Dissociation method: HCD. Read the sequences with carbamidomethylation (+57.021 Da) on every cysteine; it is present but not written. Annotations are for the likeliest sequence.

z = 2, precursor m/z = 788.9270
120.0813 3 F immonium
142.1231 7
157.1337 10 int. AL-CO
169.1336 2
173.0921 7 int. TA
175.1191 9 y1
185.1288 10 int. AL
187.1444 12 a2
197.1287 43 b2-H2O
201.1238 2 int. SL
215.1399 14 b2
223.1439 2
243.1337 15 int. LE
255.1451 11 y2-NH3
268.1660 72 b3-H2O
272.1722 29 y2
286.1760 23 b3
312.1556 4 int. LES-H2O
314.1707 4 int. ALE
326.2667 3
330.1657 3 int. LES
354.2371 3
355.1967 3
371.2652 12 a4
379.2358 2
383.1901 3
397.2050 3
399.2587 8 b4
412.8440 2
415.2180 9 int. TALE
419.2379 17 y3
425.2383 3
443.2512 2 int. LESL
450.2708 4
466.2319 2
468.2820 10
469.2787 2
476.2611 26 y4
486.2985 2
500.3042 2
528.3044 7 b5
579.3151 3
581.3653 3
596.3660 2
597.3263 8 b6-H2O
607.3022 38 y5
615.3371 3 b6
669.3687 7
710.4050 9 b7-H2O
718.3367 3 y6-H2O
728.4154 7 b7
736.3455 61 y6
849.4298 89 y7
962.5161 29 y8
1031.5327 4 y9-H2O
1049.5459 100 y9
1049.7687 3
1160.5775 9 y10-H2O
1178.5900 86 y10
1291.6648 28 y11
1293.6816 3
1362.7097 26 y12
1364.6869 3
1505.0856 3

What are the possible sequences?
LTALESLIEMGFPR (secure, 99%)

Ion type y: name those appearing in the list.
y1, y2, y3, y4, y5, y6, y7, y8, y9, y10, y11 and y12.

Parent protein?
UBX domain-containing protein 1 (UBXN1, Q04323), residues 4 to 17.

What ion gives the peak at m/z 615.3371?
Peak at m/z 615.3371, assigned b6: the first 6 residues (LTALES), charge 1+.

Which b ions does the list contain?
b2, b3, b4, b5, b6 and b7.